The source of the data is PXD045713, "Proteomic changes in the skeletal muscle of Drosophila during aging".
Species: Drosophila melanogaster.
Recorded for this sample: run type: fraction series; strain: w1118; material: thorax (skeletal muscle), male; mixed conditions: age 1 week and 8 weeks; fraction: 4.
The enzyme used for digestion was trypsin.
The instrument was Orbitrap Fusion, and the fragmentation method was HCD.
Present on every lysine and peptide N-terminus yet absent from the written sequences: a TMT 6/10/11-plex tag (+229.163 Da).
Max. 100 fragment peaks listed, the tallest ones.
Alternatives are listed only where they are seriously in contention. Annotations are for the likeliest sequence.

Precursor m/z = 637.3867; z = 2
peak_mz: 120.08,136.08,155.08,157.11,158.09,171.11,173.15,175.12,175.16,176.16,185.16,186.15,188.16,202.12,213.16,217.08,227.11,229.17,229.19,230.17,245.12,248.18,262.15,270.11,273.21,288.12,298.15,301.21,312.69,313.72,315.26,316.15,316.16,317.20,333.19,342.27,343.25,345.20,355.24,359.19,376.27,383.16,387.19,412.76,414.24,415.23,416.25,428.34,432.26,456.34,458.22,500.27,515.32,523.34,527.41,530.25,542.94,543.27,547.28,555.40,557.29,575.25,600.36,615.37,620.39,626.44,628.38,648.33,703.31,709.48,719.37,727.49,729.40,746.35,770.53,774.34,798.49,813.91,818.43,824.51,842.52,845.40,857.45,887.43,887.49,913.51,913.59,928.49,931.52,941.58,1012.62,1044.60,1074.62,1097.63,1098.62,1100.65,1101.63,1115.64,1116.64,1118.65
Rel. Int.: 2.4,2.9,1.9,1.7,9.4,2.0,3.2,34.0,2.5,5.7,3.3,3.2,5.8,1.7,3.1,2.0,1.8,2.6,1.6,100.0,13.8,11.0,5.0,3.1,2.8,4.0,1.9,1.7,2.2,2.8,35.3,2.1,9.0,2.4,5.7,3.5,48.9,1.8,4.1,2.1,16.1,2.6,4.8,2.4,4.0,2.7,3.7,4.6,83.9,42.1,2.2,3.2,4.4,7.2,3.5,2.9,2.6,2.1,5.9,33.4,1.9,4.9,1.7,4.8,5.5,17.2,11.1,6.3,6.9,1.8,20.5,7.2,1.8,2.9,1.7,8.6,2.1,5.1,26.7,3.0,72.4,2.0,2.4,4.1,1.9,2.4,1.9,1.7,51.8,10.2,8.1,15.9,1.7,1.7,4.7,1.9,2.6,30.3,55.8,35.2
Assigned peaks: 157.11 is y_1-H2O, 158.09 is y_1-NH3, 171.11 is int VA, 175.12 is y_1, 185.16 is int LV-CO, 213.16 is int LV, 217.08 is int TD, 230.17 is tag ion, 245.12 is y_2-NH3, 262.15 is y_2, 270.11 is int ATD-H2O, 288.12 is int ATD, 315.26 is a_1, 316.15 is int TDV, 316.16 is y_3-NH3, 333.19 is y_3, 343.25 is b_1, 387.19 is int VATD, 414.24 is y_4-H2O, 415.23 is y_4-NH3, 428.34 is a_2, 432.26 is y_4, 456.34 is b_2, 527.41 is a_3, 530.25 is y_5-NH3, 547.28 is y_5, 555.40 is b_3, 626.44 is b_4, 628.38 is precursor-H2O++, 648.33 is y_6, 709.48 is b_5-H2O, 719.37 is y_7, 727.49 is b_5, 818.43 is y_8, 824.51 is b_6-H2O, 842.52 is b_6, 913.51 is y_9-H2O, 913.59 is a_7, 931.52 is y_9, 941.58 is b_7, 1012.62 is b_8
Putative IDs:
1. ILVATDVASR, probability 99%
Modified residues: only the fixed ones | Elemental formula: C53[13C]4H101N14[15N]O17 | Backbone bonds with an ion: 9 of 9 | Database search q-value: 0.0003 | Source protein: RNA helicase (Dmel\CG7878, Q7K4L8) | Organism: Drosophila melanogaster | Observed mass: 1272.759 Da | Order not shown by the fragments: none